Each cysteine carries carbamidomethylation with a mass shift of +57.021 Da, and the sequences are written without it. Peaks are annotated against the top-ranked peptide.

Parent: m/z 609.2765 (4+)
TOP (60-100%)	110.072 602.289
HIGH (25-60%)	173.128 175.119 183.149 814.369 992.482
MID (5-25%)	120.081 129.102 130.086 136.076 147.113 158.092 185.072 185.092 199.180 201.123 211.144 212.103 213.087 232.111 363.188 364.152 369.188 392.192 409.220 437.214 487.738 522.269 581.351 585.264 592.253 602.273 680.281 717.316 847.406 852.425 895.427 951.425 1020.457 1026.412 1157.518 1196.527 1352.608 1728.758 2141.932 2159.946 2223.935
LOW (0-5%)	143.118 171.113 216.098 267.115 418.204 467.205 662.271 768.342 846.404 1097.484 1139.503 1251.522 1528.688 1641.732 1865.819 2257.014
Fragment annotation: [(175.119, "y1+"), (418.204, "y3+"), (602.289, "y5+"), (717.316, "y6+"), (814.369, "y7+"), (951.425, "y8+"), (1196.527, "y11+"), (1352.608, "y13+"), (1641.732, "y15+"), (1728.758, "y16+"), (1865.819, "y17+"), (2223.935, "y20+"), (211.144, "b2+"), (1139.503, "b10+"), (158.092, "y1-NH3+"), (585.264, "y5-NH3+"), (2159.946, "y20-CH4SO+"), (2257.014, "y21-CH4SO+"), (183.149, "a2+"), (185.092, "int. PS"), (212.103, "int. PN"), (213.087, "int. PD"), (216.098, "int. SQ"), (680.281, "int. PPNM(ox)HS"), (110.072, "imm H")]
Candidate peptides:
1. LPPNM(ox)HSAW(diox)GVGSTHPDPSQDR - fairly confident, 85%
Mods: oxidation on M5 and dioxidation on W9
Molecular formula: C102H152N32O36S
Calculated mass: 2433.0768 Da
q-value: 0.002
Measured neutral mass: 2433.077 Da

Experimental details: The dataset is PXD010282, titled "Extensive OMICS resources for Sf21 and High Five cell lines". Species in the dataset: Spodoptera frugiperda and Trichoplusia ni. The sample: strain: Sf21; material: cells; extract: tryptic peptides, high pH reversed-phase prefractionated; method: MaxQuant Andromeda peak list, HCD FTMS. The protease used was trypsin. Multiply charged fragments may be listed at their singly charged m/z, since the data were charge-deconvoluted.